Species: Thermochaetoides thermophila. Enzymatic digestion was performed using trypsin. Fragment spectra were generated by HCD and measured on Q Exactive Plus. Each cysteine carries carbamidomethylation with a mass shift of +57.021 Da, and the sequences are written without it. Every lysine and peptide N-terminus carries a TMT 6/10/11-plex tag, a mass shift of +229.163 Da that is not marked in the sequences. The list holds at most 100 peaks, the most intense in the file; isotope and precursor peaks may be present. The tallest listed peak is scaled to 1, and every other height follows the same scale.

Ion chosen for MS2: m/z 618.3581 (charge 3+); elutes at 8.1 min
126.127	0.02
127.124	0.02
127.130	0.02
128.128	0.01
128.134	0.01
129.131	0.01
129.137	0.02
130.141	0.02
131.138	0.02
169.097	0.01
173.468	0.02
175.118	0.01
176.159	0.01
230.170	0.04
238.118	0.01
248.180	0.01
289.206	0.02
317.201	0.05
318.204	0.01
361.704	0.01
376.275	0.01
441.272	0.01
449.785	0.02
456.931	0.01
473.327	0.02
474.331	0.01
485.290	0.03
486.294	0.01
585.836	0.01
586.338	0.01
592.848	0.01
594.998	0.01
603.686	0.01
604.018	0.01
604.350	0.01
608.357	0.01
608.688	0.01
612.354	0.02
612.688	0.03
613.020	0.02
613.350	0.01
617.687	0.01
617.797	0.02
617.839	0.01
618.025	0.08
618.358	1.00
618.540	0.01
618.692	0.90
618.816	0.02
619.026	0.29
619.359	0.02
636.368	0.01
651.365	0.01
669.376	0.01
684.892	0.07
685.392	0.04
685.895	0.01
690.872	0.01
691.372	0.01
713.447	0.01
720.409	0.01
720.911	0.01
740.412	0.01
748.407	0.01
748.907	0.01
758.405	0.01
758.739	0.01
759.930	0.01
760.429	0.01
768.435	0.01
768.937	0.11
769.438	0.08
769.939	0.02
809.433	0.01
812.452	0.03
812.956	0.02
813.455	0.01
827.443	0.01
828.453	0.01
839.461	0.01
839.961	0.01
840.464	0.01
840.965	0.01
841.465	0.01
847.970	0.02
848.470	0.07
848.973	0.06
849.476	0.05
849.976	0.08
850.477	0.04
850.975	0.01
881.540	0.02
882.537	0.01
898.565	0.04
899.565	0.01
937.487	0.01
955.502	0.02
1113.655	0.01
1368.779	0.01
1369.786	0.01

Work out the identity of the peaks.
618.358	parent^3
618.692	parent^3+i
619.026	parent^3+2i
768.937	y13^2
769.438	y13^2+i
684.892	y11^2
317.201	b1
685.392	y11^2+i
898.565	y6
230.170	intact tag
612.688	parent-NH3^3
485.290	b3
473.327	y2
612.354	parent-H2O^3
131.138	tag reporter
129.137	tag reporter
619.359	parent^3+3i
127.130	tag reporter
127.124	tag reporter
126.127	tag reporter
130.141	tag reporter
881.540	y6-NH3
955.502	b8
449.785	y6^2
769.939	y13^2+2i
613.020	parent-NH3^3+i
289.206	a1
899.565	y6+i
129.131	tag reporter
128.134	tag reporter
1368.779	y11
128.128	tag reporter
827.443	b7
1369.786	y11+i
720.409	y12^2
685.895	y11^2+2i
740.412	b6
720.911	y12^2+i
669.376	b5
882.537	y6-NH3+i
169.097	int. PA
613.350	parent-NH3^3+2i
441.272	y6-NH3^2
691.372	b12^2+i
376.275	y1
690.872	b12^2
1113.655	y8
713.447	y4-NH3
809.433	b7-H2O
474.331	y2+i
828.453	b7+i
759.930	y13-H2O^2
636.368	y10^2
486.294	b3+i
456.931	y11^3
651.365	b5-H2O
318.204	b1+i
937.487	b8-H2O
592.848	y9^2
760.429	y13-H2O^2+i

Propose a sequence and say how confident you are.
SPAPSASQPATRPK, near certain